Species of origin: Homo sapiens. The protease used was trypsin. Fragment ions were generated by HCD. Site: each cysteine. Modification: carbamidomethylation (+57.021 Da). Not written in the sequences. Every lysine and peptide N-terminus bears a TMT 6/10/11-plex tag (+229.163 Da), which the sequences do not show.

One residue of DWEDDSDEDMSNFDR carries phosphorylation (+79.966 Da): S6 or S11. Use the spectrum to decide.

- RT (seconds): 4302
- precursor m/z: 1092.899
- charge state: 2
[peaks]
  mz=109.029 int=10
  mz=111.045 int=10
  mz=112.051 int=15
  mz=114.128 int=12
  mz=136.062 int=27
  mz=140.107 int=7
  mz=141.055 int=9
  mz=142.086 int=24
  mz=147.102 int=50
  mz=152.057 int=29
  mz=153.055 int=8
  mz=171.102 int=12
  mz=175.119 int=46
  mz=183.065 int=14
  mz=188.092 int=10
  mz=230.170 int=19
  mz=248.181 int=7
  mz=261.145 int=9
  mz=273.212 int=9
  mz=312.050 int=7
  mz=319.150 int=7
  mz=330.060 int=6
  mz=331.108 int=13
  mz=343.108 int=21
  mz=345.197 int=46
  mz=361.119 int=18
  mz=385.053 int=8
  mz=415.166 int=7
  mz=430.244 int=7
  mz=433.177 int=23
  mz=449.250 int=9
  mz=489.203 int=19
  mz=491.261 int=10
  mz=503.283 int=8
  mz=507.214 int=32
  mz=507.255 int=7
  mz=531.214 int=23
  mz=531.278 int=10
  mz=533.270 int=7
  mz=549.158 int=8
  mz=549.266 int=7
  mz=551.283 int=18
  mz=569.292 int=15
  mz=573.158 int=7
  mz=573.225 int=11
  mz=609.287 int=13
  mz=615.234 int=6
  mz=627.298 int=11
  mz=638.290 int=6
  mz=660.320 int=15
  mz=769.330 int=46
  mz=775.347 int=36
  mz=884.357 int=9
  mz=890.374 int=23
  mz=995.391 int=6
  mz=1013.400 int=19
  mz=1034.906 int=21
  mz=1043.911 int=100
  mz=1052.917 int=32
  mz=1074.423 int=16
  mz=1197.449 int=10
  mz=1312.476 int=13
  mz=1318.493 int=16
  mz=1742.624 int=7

Compatible with y6 at 769.330, y7 at 884.357 and y8 at 1013.400: S6. Not compatible: S11. Site: S6. Peptide: DWEDDS[+79.9663]DEDMSNFDR.

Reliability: 0.99
Fragment ions: 1043.911 = prec-98(2+); 769.330 = y6; 175.119 = y1; 345.197 = b1; 775.347 = b4; 890.374 = b5; 1013.400 = y8; 230.170 = intact tag; 1074.423 = b7-98; 1318.493 = b9-98; 660.320 = b3; 1312.476 = y11-98; 1197.449 = y10-98; 531.278 = b2; 884.357 = y7; 503.283 = a2; 1742.624 = y14-98; 638.290 = y5; 995.391 = y8-18